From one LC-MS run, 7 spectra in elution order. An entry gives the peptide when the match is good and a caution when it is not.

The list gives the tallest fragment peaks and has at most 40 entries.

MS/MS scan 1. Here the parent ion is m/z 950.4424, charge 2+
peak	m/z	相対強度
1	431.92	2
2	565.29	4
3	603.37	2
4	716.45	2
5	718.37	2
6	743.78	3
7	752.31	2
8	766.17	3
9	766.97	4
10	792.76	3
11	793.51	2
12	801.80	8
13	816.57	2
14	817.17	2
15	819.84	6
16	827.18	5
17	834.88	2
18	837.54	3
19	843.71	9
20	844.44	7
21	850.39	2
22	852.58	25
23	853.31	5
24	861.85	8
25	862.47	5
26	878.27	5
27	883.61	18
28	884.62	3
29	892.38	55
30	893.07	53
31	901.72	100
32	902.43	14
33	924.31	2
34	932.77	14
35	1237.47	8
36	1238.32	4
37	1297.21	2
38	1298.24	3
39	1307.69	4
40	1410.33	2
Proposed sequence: ISS[Phospho]KS[Phospho]PGHMVILNQTK [fairly confident] / IS[Phospho]SKS[Phospho]PGHMVILNQTK [doubtful]
Explained peaks (best match):
565.29	b(5)-98
603.37	y(5)
716.45	y(6)
766.97	y(13)^2
817.17	b(7)
850.39	y(14)^2
901.72	precursor-98^2

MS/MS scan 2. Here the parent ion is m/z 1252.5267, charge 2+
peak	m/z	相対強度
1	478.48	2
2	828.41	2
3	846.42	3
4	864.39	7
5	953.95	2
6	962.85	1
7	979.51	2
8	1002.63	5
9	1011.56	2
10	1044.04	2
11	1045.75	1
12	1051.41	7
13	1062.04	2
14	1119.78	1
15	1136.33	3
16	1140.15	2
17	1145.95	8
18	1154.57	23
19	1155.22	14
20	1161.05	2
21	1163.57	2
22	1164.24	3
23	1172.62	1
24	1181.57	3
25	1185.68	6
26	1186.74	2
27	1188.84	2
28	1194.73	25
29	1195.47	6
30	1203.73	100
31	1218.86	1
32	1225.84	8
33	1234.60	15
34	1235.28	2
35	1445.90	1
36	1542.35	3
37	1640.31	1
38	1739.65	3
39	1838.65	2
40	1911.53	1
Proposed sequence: LSTTPS[Phospho]PTNS[Phospho]LHEDGVDDFRR [doubtful] / LSTTPS[Phospho]PT[Phospho]NSLHEDGVDDFRR [doubtful] / LS[Phospho]TTPS[Phospho]PTNSLHEDGVDDFRR [doubtful] / LST[Phospho]TPS[Phospho]PTNSLHEDGVDDFRR [doubtful]
Explained peaks (best match):
846.42	y(7)-18
864.39	y(7)
1002.63	y(17)-98^2
1051.41	y(17)^2
1203.73	precursor-98^2
1739.65	y(15)-98

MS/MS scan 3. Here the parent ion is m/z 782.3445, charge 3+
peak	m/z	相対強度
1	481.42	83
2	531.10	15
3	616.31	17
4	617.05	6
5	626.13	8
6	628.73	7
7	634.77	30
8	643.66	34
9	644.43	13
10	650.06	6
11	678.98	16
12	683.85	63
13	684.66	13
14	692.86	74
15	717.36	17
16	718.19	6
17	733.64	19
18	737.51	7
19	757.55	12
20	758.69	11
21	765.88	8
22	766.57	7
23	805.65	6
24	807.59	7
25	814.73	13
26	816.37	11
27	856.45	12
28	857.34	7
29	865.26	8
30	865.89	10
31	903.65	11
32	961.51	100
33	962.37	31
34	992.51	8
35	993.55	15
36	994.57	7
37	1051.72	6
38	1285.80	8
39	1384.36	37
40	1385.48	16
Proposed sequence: RSSIS[Phospho]GTEEEEVPFTPDEQK [doubtful] / RSS[Phospho]ISGTEEEEVPFTPDEQK [doubtful] / RS[Phospho]SISGTEEEEVPFTPDEQK [doubtful] / RSSISGT[Phospho]EEEEVPFTPDEQK [doubtful]
Explained peaks (best match):
481.42	y(8)^2
531.10	y(9)^2
616.31	y(5)
643.66	b(11)^2 or b(12)-98^2
683.85	b(12)-18^2
692.86	b(12)^2
717.36	y(6)
718.19	y(6) M+1
765.88	b(14)-98^2
814.73	b(14)^2
816.37	b(15)-98^2
856.45	b(15)-18^2
865.26	b(15)^2 or b(16)-98^2
961.51	y(8)
962.37	y(8) M+1
1051.72	y(18)^2

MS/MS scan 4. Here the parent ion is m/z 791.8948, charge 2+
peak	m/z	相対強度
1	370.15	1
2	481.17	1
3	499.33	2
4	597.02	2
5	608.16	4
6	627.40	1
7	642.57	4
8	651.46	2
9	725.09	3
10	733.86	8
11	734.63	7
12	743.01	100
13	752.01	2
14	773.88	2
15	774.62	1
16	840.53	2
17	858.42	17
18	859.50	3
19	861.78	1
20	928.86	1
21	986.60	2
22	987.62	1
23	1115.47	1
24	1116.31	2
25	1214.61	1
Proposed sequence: S[Phospho]NSVEKPVSSLLSR [tentative] / SNS[Phospho]VEKPVSSLLSR [tentative]
Explained peaks (best match):
370.15	b(4)-98
608.16	y(11)^2
651.46	y(12)^2
725.09	b(6)
743.01	precursor-98^2
858.42	y(8)
859.50	y(8) M+1

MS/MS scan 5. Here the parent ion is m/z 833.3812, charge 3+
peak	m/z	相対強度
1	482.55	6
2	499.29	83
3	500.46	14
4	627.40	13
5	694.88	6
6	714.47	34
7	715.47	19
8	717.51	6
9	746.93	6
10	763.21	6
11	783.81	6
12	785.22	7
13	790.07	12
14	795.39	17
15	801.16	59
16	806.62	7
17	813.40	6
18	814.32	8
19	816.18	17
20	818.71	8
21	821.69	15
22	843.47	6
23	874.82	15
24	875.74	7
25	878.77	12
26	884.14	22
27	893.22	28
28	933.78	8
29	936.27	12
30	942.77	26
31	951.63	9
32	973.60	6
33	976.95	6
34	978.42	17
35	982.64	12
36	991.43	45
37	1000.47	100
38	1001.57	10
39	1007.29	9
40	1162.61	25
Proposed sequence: KYSS[Phospho]C[Carbamidomethyl]STIFLDDSTVSQPNLR [doubtful] / KYS[Phospho]SC[Carbamidomethyl]STIFLDDSTVSQPNLR [doubtful] / KY[Phospho]SSC[Carbamidomethyl]STIFLDDSTVSQPNLR [doubtful] / KYSSC[Carbamidomethyl]S[Phospho]TIFLDDSTVSQPNLR [doubtful]
Explained peaks (best match):
499.29	y(4)
500.46	y(4) M+1
627.40	y(5)
714.47	y(6)
715.47	y(6) M+1
783.81	b(13)-18^2
795.39	y(7)-18
801.16	precursor-98^3
813.40	y(7)
843.47	b(14)^2
884.14	b(15)-18^2
893.22	b(15)^2
936.27	b(16)^2
951.63	b(17)-98^2
976.95	y(17)^2
991.43	b(17)-18^2
1000.47	b(17)^2
1001.57	y(9)
1007.29	b(8)
1162.61	b(20)^2

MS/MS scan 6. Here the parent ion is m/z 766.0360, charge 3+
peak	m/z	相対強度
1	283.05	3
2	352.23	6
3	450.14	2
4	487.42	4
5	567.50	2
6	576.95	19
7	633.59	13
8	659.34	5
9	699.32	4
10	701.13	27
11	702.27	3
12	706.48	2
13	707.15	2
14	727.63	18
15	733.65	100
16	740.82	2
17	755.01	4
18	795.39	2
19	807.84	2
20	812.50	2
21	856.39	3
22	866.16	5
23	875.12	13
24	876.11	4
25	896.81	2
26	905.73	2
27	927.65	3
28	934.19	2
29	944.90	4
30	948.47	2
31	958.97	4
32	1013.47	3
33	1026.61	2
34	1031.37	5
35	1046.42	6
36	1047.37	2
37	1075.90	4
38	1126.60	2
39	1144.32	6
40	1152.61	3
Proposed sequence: RGS[Phospho]S[Phospho]PGSLEIPKDLPDILNK [fairly confident]
Explained peaks:
283.05	b(3)-98
450.14	b(4)-98
487.42	y(4)
576.95	y(10)^2
633.59	y(11)^2
699.32	y(6)
733.65	precursor-98^3
795.39	y(7)-17
812.50	y(7)
856.39	b(16)-98^2
875.12	y(16)^2
927.65	y(8)
1026.61	b(19)-98^2
1031.37	b(9)
1046.42	b(10)-98
1047.37	b(10)-98 M+1
1144.32	b(10)
1152.61	y(10)

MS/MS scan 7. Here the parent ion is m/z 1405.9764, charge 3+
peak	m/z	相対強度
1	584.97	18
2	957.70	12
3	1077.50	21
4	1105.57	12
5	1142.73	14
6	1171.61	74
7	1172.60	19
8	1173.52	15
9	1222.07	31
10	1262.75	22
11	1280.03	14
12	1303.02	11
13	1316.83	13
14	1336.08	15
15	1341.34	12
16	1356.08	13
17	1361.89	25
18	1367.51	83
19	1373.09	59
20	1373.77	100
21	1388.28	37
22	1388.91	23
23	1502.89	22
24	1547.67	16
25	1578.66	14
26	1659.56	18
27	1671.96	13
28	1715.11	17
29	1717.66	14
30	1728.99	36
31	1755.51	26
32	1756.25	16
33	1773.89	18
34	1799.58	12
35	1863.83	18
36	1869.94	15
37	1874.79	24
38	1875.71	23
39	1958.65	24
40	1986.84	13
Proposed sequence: FKVQGEAVSNIQENTQTPTVQEESEEEEVDET[Phospho]GVEVK [doubtful] / FKVQGEAVSNIQENTQTPT[Phospho]VQEESEEEEVDETGVEVK [doubtful] / FKVQGEAVSNIQENTQTPTVQEES[Phospho]EEEEVDETGVEVK [doubtful]
Explained peaks (best match):
1077.50	b(20)-18^2
1171.61	y(20)^2
1222.07	y(21)^2
1280.03	b(23)^2
1373.77	precursor-98^3
1578.66	y(27)^2
1728.99	y(30)^2
1755.51	y(31)-18^2
1773.89	b(16)
1874.79	b(17)
1875.71	b(17) M+1
1986.84	b(36)-98^2

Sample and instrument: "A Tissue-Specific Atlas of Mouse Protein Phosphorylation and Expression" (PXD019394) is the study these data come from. Organism of origin: Mus musculus. Conditions of this sample: run type: fraction series; material: testis; extract: phosphopeptides, SCX-IMAC enrichment; fraction: 8. Proteins were digested with trypsin. The peptide ions were fragmented by CID; the mass spectrometer was LTQ Orbitrap. The fragment scans are low resolution (about ±0.5 m/z).